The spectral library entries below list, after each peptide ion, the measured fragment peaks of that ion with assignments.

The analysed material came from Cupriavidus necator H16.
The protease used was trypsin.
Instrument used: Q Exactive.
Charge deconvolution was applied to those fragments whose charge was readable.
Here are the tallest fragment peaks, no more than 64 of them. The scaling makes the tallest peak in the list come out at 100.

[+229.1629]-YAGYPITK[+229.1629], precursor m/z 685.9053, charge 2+
{101.07, 4}
{110.07, 6}
{112.09, 6}
{115.09, 3}
{116.07, 8}
{120.08, 6}
{136.08, 14} (Y immonium)
{143.08, 4}
{143.12, 3}
{158.09, 5}
{161.09, 3}
{167.06, 3}
{171.08, 12}
{173.15, 9}
{175.12, 16}
{183.15, 3}
{186.15, 7}
{189.09, 3}
{230.17, 71} (intact tag)
{242.15, 4}
{251.10, 10}
{262.15, 3}
{272.17, 7}
{279.10, 3}
{286.10, 10}
{304.12, 5}
{336.12, 5}
{359.03, 14}
{359.17, 3}
{365.24, 8} (a1)
{376.28, 21} (y1)
{393.23, 14} (b1)
{420.28, 4}
{448.28, 4}
{464.27, 9} (b2)
{477.33, 13} (y2)
{489.28, 5}
{521.29, 16} (b3)
{533.34, 5}
{535.31, 3}
{580.37, 4}
{618.34, 3}
{619.34, 4}
{656.36, 13}
{730.42, 3}
{731.42, 6}
{732.43, 13}
{765.45, 3}
{791.43, 3}
{805.37, 4}
{844.51, 5}
{894.49, 3} (b6)
{901.53, 4}
{902.53, 14}
{907.55, 6} (y6)
{923.52, 5}
{978.58, 6} (y7)
{1066.60, 6}
{1141.63, 5}
{1180.62, 5}
{1195.63, 3}
{1212.66, 27}
{1216.69, 29}
{1370.80, 100}
Match confidence: 0.99

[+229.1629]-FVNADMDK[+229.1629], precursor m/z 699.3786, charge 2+
{101.07, 3}
{102.06, 3}
{110.07, 6}
{120.08, 7} (F immonium)
{133.04, 4}
{136.08, 10}
{143.12, 2}
{145.10, 2}
{148.08, 5}
{155.13, 3}
{158.09, 4}
{169.10, 3}
{173.15, 12}
{175.12, 8}
{186.09, 6}
{186.15, 10}
{188.16, 2}
{193.10, 24}
{230.17, 100} (intact tag)
{247.11, 2}
{264.14, 15}
{273.21, 4}
{292.13, 11}
{301.21, 4}
{315.26, 4}
{343.26, 10}
{349.25, 13} (a1)
{358.23, 4}
{376.28, 43} (y1)
{377.24, 29} (b1)
{423.17, 2}
{443.32, 3}
{448.32, 6} (a2)
{471.32, 13}
{476.31, 12} (b2)
{491.31, 5} (y2)
{523.35, 4}
{531.33, 9}
{560.36, 2}
{590.35, 10} (b3)
{622.35, 16} (y3)
{631.40, 3}
{635.30, 3}
{646.35, 4}
{661.39, 4} (b4)
{667.87, 5}
{690.87, 3} (prec-NH3 2+)
{737.37, 6} (y4)
{776.42, 17} (b5)
{808.41, 5} (y5)
{846.40, 2}
{875.47, 2}
{876.45, 3}
{922.45, 10} (y6)
{1021.52, 7} (y7)
{1022.48, 11} (b7)
{1040.49, 3}
{1096.60, 2}
{1105.58, 5}
{1168.59, 5}
{1225.61, 7}
{1242.63, 45}
{1395.85, 4}
{1397.76, 76} (prec)
Match confidence: 0.99

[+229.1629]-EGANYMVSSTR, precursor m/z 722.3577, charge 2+
{101.07, 4}
{104.05, 8} (M immonium)
{110.07, 3}
{112.09, 4} (R-NH3 immonium)
{116.07, 3}
{117.07, 2}
{120.08, 3}
{136.08, 10} (Y immonium)
{143.12, 2}
{158.09, 5} (y1-NH3)
{167.09, 5}
{173.15, 5}
{175.12, 19} (y1)
{183.11, 2}
{186.15, 3}
{200.10, 2}
{216.14, 6}
{230.17, 27} (intact tag)
{244.13, 6}
{259.14, 4} (y2-NH3)
{276.17, 3} (y2)
{315.17, 3}
{331.22, 7} (a1)
{346.17, 2} (y3-NH3)
{359.21, 8} (b1)
{376.28, 7}
{387.15, 3}
{416.23, 4} (b2)
{433.20, 2} (y4-NH3)
{447.31, 2}
{450.23, 3} (y4)
{459.28, 2} (a3)
{487.27, 4} (b3)
{576.79, 7}
{577.28, 4}
{577.32, 3}
{586.33, 16}
{601.32, 14} (b4)
{678.40, 3}
{680.34, 3} (y6)
{736.38, 4} (a5)
{764.38, 25} (b5)
{793.43, 3}
{843.40, 2} (y7)
{858.46, 4}
{867.42, 2} (a6)
{895.42, 16} (b6)
{929.49, 3}
{957.44, 3} (y8)
{994.49, 7} (b7)
{1000.53, 5}
{1081.52, 3} (b8)
{1085.51, 12} (y10)
{1123.62, 4}
{1141.63, 17}
{1170.58, 23}
{1186.55, 3}
{1199.62, 4}
{1214.55, 6}
{1269.58, 3}
{1271.57, 3}
{1288.59, 53}
{1425.70, 7}
{1443.71, 100} (prec)
Match confidence: 0.99

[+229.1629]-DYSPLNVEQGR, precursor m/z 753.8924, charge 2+
{101.07, 5} (Q immonium)
{102.06, 3} (E immonium)
{110.07, 7}
{112.09, 9} (R-NH3 immonium)
{116.07, 4}
{120.08, 6}
{133.09, 4}
{136.08, 7} (Y immonium)
{141.10, 3}
{143.12, 5}
{144.08, 3}
{147.11, 3}
{155.13, 4}
{158.09, 8} (y1-NH3)
{167.09, 3}
{169.10, 3}
{173.15, 9}
{175.12, 24} (y1)
{186.12, 3}
{186.15, 7}
{214.12, 3}
{215.12, 5} (y2-NH3)
{230.17, 58} (intact tag)
{232.14, 4} (y2)
{273.21, 7}
{301.25, 6}
{325.19, 7} (int. PLN)
{329.24, 3}
{343.17, 3} (y3-NH3)
{345.20, 28} (b1)
{346.68, 3}
{360.20, 12} (y3)
{376.28, 18}
{416.24, 3}
{433.30, 12}
{480.27, 6} (a2)
{487.31, 3}
{489.24, 3} (y4)
{508.26, 8} (b2)
{515.31, 6}
{567.30, 4} (a3)
{577.28, 5} (b3-H2O)
{595.29, 22} (b3)
{628.39, 5}
{729.43, 4}
{744.88, 4} (prec-H2O 2+)
{745.43, 12}
{758.42, 3}
{777.44, 4} (a5)
{805.43, 8} (b5)
{912.49, 16} (y8)
{919.47, 18} (b6)
{999.52, 8} (y9)
{1018.54, 5} (b7)
{1147.59, 4} (b8)
{1161.72, 3}
{1162.59, 23} (y10)
{1179.61, 3}
{1277.61, 6}
{1334.61, 6}
{1351.65, 45}
{1487.90, 5}
{1505.78, 100}
{1505.90, 22}
Match confidence: 0.99

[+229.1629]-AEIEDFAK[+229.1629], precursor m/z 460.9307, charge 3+
{101.07, 5}
{102.06, 18} (E immonium)
{103.06, 4}
{110.07, 12}
{112.09, 4}
{120.08, 100} (F immonium)
{132.08, 4}
{132.10, 4}
{136.08, 11}
{143.12, 13}
{158.09, 4}
{159.09, 6}
{167.09, 4}
{173.15, 10}
{175.12, 12}
{183.15, 4}
{186.15, 4}
{193.10, 5}
{230.17, 61} (intact tag)
{235.11, 7}
{237.17, 13}
{247.20, 11}
{255.18, 4}
{263.11, 4}
{269.17, 14}
{273.21, 5} (a1)
{274.12, 4}
{301.21, 9} (b1)
{315.26, 5}
{343.26, 9}
{359.22, 8}
{376.28, 85} (y1)
{395.74, 7}
{402.26, 8} (a2)
{404.75, 7}
{429.27, 4}
{430.25, 44} (b2)
{433.30, 4}
{447.32, 42} (y2)
{463.31, 7}
{473.33, 46}
{489.36, 9}
{515.34, 6} (a3)
{539.34, 6}
{543.34, 19} (b3)
{579.34, 6}
{594.38, 6} (y3)
{607.33, 21}
{620.40, 4}
{672.38, 8} (b4)
{693.35, 11}
{706.40, 9}
{709.41, 4} (y4)
{745.36, 12}
{766.41, 6}
{767.40, 4}
{777.39, 21}
{783.40, 6}
{787.41, 29} (b5)
{789.44, 15}
{805.38, 8}
{807.45, 5}
{856.40, 5}
{930.65, 4}
Match confidence: 0.99

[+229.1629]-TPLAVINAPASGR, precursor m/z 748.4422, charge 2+
{110.07, 4}
{112.09, 4} (R-NH3 immonium)
{115.09, 2}
{120.08, 4}
{136.08, 3}
{141.10, 3} (int. AP-CO)
{143.12, 3}
{158.09, 6} (y1-NH3)
{169.10, 6} (int. AP)
{173.15, 20}
{175.12, 14} (y1)
{183.15, 7} (int. PL-CO)
{186.15, 7}
{211.15, 7} (int. PL)
{228.14, 2} (int. IN)
{230.17, 66} (intact tag)
{232.14, 2} (y2)
{238.12, 2} (int. PAS-H2O)
{256.13, 4} (int. PAS)
{259.20, 3}
{262.15, 4}
{282.18, 12} (int. PLA)
{287.19, 18}
{301.21, 3}
{302.15, 3} (y3-NH3)
{303.22, 35} (a1)
{330.18, 2}
{331.22, 53} (b1)
{353.26, 3}
{356.23, 2}
{376.28, 8}
{381.25, 8} (int. PLAV)
{384.25, 2}
{427.23, 4}
{470.24, 8} (y5-NH3)
{487.26, 10} (y5)
{513.36, 4} (a3)
{541.27, 2} (y6-NH3)
{541.36, 7} (b3)
{558.30, 6} (y6)
{612.39, 16} (b4)
{651.28, 2}
{655.32, 4} (y7-NH3)
{672.35, 9} (y7)
{711.46, 14} (b5)
{785.43, 13} (y8)
{824.55, 7} (b6)
{884.50, 11} (y9)
{938.59, 8} (b7)
{955.53, 13} (y10)
{1009.63, 8} (b8)
{1068.62, 5} (y11)
{1147.66, 5} (y12-H2O)
{1165.67, 76} (y12)
{1222.70, 3}
{1266.72, 7}
{1296.73, 5}
{1305.73, 3}
{1322.75, 3}
{1338.76, 4}
{1340.77, 47}
{1451.86, 11}
{1477.87, 9}
{1495.89, 100} (prec)
Match confidence: 0.99